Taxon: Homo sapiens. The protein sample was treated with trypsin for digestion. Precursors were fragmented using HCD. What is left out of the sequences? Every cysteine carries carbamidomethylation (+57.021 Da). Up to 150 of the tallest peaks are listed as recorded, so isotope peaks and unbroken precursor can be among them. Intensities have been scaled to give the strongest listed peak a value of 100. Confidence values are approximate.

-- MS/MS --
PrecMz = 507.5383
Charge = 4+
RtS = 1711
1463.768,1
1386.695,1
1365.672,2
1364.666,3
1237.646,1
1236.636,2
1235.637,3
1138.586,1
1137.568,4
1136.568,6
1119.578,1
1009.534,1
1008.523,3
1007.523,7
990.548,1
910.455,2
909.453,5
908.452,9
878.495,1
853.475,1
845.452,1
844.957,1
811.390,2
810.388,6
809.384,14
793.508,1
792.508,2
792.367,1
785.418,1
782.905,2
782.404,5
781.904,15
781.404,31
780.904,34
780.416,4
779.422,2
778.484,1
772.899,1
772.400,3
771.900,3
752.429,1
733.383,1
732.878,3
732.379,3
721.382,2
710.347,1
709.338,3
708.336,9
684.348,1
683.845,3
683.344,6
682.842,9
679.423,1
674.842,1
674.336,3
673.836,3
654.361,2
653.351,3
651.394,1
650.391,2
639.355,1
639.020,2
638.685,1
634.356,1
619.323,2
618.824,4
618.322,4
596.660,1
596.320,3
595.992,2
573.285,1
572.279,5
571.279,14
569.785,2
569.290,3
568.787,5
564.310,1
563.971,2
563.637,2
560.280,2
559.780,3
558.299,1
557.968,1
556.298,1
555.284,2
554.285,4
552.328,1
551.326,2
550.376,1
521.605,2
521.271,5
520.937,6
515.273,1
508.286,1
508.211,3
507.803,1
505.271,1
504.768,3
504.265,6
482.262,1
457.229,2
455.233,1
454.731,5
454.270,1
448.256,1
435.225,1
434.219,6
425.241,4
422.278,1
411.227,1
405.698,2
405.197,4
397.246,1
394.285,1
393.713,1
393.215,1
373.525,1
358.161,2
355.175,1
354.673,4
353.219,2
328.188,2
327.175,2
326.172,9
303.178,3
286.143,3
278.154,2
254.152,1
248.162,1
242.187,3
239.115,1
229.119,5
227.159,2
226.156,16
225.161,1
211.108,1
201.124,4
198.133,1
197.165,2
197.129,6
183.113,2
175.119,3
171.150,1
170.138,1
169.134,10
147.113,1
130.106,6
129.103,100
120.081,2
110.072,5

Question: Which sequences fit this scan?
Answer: IKPKPVEVQ[+0.9840]VVTHHMQR
Certainty: 99%

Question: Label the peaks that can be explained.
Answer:
y(13)++: 780.904
y(13)++ 13C: 781.404
internal KP: 226.156
y(13)++ 13C2: 781.904
y(6): 809.384
y(4): 571.279
internal PV-CO: 169.134
y(5): 708.336
internal PVE: 326.172
y(11)++: 682.842
y(7): 908.452
y(8): 1007.523
y(3): 434.219
y(6) 13C: 810.388
y(11)++ 13C: 683.344
y(13)+++: 520.937
y(9): 1136.568
internal PV: 197.129
y(8)++: 504.265
y(13)++ 13C3: 782.404
y(9)++: 568.787
y(7) 13C: 909.453
y(13)+++ 13C: 521.271
internal VE: 229.119
y(7)++: 454.731
y(4) 13C: 572.279
immonium H: 110.072
internal PVEVQ[+0.9840]: 554.285
internal PVEV: 425.241
y(10)++: 618.322
y(6)++: 405.197
internal VT: 201.124
y(10)++ 13C: 618.824
y(5)++: 354.673
y(9) 13C: 1137.568
y(8) 13C: 1008.523
internal PVEVQ[+0.9840]V: 653.351
y(11)-H2O++: 673.836
y(11)++ 13C2: 683.845
y(12)++: 732.379
y(1): 175.119
b(2): 242.187
y(8)++ 13C: 504.768
y(4)++: 286.143
y(9)-H2O++: 559.780
y(2): 303.178
y(11)-H2O++ 13C: 674.336
y(10): 1235.637
y(5) 13C: 709.338
y(13)-H2O++: 771.900
y(11): 1364.666
y(9)++ 13C: 569.290
y(12)++ 13C: 732.878
y(13)-H2O++ 13C: 772.400
y(16)+++ 13C: 639.020
y(14)+++: 563.637
internal VT-H2O: 183.113
y(13)+++ 13C2: 521.605
y(6) 13C2: 811.390
y(9)-H2O++ 13C: 560.280
internal PVE 13C: 327.175
internal KP 13C: 227.159
y(15)+++: 595.992
y(14)+++ 13C: 563.971
y(10) 13C: 1236.636
internal EVQ[+0.9840]: 358.161
internal PKPVEV: 650.391
y(11) 13C: 1365.672
internal VEVQ[+0.9840]: 457.229
y(6)++ 13C: 405.698
internal VEV: 328.188
b(7): 792.508
internal PVEVQ[+0.9840] 13C: 555.284
y(10)++ 13C2: 619.323
y(7) 13C2: 910.455
y(16)+++: 638.685
y(16)+++ 13C2: 639.355
y(8)++ 13C2: 505.271
y(7)++ 13C: 455.233
y(3) 13C: 435.225
y(8) 13C2: 1009.534
y(5)++ 13C: 355.175
y(4) 13C2: 573.285
y(11)-H2O++ 13C2: 674.842
y(14)+++ 13C2: 564.310
y(14)++ 13C: 845.452
internal PKPV: 422.278
y(12)++ 13C2: 733.383
y(13)-H2O++ 13C2: 772.899
internal PV-CO 13C: 170.138
y(5) 13C2: 710.347
internal TH: 239.115
y(11)++ 13C3: 684.348
b(2)-NH3: 225.161
y(14)++: 844.957
y(10) 13C2: 1237.646
internal PKPVEV 13C: 651.394
internal PV 13C: 198.133
internal KPVE: 454.270
b(7) 13C: 793.508
internal VE-H2O: 211.108

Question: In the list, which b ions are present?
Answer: b2 and b7.

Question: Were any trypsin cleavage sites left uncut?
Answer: No, none.